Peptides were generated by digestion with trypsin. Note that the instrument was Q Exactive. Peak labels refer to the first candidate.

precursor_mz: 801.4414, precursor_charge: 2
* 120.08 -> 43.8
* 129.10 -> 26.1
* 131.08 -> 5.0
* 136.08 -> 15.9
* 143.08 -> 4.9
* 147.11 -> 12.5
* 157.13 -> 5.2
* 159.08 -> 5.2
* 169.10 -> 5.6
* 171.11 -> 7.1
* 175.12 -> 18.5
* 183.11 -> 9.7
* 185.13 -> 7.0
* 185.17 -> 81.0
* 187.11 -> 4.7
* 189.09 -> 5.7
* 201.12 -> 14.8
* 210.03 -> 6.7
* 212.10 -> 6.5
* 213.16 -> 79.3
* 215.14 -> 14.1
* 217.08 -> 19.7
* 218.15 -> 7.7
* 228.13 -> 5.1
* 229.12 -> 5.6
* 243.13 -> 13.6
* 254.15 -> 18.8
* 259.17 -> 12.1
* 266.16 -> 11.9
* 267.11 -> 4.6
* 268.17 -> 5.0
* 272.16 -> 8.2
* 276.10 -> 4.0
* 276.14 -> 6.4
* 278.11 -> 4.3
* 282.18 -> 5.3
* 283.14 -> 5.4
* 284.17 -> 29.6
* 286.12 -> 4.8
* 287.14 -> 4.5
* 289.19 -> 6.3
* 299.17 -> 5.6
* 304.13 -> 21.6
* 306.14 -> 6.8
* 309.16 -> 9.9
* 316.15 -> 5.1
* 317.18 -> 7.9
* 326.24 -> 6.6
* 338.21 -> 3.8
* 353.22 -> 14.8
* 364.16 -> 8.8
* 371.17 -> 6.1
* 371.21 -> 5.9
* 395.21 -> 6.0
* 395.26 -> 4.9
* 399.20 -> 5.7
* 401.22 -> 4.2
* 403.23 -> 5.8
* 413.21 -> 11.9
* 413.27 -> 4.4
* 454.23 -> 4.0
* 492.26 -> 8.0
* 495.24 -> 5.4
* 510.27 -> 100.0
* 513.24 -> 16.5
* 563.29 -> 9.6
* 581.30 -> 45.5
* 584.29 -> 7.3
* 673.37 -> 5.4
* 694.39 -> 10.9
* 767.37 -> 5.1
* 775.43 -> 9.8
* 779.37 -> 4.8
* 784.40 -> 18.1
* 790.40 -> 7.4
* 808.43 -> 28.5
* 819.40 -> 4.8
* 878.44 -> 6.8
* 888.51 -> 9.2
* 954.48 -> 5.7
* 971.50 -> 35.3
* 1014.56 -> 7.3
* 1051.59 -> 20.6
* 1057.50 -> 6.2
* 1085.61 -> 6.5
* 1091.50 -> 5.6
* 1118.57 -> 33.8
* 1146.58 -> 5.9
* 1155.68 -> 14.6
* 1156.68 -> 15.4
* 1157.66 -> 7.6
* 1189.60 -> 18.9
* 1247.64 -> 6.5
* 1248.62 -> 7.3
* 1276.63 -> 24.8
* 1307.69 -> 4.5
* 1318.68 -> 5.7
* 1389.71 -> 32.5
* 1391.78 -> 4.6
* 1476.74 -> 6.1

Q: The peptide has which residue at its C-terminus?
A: Lysine (K).

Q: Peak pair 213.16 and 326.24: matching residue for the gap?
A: The gap equals 113.08 and corresponds to leucine or isoleucine (L/I), which has a residue mass of 113.08.

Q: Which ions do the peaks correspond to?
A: y1 (147.11), y2 (284.17), y3 (413.21), y4 (510.27), y5 (581.30), y6 (694.39), y7 (808.43), y8 (971.50), y9 (1118.57), y10 (1189.60), y11 (1276.63), y12 (1389.71), b2 (213.16), b3 (326.24), b4 (413.27), y1-H2O (129.10), y2-H2O (266.16), y3-H2O (395.21), y4-H2O (492.26), y5-H2O (563.29), y8-NH3 (954.48), b4-H2O (395.26), a2 (185.17), int SA-CO (131.08), int IA-CO (157.13), int SA (159.08), int AP (169.10), int LS-H2O (183.11), int IA (185.13), int LS (201.12), int NI (228.13), int LSA-H2O (254.15), int EH (267.11), int LSA (272.16), int YN (278.11), int IAP (282.18), int NIA (299.17), int SAF (306.14), int PEH (364.16), Imm-Y (136.08)

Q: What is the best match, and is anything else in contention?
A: LVLSAFYNIAPEHK
Chance of being right: 99%

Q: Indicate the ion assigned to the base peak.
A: The ion y4 gives the peak at m/z 510.27; it corresponds to the last 4 residues (PEHK), charge 1+.

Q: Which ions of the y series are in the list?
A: y1, y2, y3, y4, y5, y6, y7, y8, y9, y10, y11 and y12.

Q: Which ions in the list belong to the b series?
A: b2, b3 and b4.